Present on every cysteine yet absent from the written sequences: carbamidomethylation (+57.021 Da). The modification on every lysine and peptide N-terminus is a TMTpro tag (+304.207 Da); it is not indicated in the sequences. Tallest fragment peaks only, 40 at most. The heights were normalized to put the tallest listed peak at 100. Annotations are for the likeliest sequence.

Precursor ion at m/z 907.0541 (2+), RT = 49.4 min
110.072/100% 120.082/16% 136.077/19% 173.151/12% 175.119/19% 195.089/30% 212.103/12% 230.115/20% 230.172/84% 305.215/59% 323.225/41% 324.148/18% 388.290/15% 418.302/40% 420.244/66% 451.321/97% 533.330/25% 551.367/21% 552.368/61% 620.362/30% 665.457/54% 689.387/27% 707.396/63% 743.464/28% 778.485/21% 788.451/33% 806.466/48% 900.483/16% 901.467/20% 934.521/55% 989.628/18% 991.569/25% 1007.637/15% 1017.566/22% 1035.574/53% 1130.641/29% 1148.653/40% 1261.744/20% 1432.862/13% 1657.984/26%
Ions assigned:
451.321	y1 +K
552.368	y2 +T
665.457	y3 +L
1007.637	y6 +QTL
420.244	b1 +D
533.330	b2 +L
620.362	b3 +S
707.396	b4 +S
806.466	b5 +V
934.521	b6 +Q
1035.574	b7 +T
1148.653	b8 +L
1261.744	b9 +L
989.628	y6-H2O
689.387	b4-H2O
788.451	b5-H2O
1017.566	b7-H2O
1130.641	b8-H2O
212.103	int QT-H2O
230.115	int QT
305.215	whole tag
Possible sequences:
1. DLSSVQTLLTK	99%
Modified residues: only the fixed ones; Formula: C68[13C]14H143N15[15N]4O25; Precursor mass error: +4.6 ppm; Intensity explained: 60%; Backbone bonds with an ion: 10 of 10; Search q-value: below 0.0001; Neutral mass: 1812.094 Da

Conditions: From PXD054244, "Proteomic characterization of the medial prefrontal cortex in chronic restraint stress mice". The origin of the sample is Mus musculus. Experimental condition: material: medial prefrontal cortex. Proteolysis was carried out with trypsin. Measurements were performed with Orbitrap Fusion Lumos as the instrument.